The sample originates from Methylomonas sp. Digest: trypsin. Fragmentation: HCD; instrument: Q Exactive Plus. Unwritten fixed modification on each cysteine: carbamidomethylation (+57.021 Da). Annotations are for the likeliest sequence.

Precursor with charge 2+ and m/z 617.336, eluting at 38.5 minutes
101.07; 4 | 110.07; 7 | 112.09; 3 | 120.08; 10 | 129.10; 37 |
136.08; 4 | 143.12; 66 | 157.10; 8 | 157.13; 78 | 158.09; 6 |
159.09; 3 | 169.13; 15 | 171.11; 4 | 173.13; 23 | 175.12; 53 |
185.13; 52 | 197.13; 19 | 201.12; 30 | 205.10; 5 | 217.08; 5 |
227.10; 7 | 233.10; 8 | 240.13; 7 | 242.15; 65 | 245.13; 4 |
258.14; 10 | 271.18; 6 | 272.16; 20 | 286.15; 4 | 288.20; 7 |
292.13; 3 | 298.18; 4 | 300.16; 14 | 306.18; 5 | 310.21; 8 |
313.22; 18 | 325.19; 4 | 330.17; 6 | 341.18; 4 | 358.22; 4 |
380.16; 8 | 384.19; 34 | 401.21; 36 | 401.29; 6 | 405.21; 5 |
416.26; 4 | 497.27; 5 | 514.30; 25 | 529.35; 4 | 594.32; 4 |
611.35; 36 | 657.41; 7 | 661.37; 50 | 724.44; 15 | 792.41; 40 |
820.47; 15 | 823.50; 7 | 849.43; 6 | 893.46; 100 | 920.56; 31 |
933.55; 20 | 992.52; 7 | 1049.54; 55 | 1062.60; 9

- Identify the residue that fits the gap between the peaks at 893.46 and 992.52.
  It works out to 99.06, which fits valine (V) (residue mass 99.07).

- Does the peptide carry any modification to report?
  No, none.

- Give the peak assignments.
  {"112.09": "immonium R-NH3", "120.08": "immonium F", "129.10": "int GV-CO", "143.12": "int LG-CO", "157.10": "int GV", "157.13": "a2", "158.09": "y1-NH3", "171.11": "int LG", "173.13": "int VT-CO", "175.12": "y1", "185.13": "b2", "201.12": "int VT", "205.10": "int TM-CO", "227.10": "int PE", "233.10": "int TM", "240.13": "int GVT-H2O", "242.15": "b3", "258.14": "int GVT", "286.15": "y2-H2O", "380.16": "int TMF", "384.19": "y3-NH3", "401.21": "y3", "497.27": "y4-NH3", "514.30": "y4", "661.37": "y5", "792.41": "y6", "893.46": "y7", "992.52": "y8", "1049.54": "y9"}

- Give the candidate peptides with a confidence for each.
  ALGVTMFLPER
Estimated probability: 99%
Could also be: none

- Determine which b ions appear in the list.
  b2 and b3.

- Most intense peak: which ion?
  The annotation at m/z 893.46 is y7, which stands for the last 7 residues (TMFLPER), charge 1+.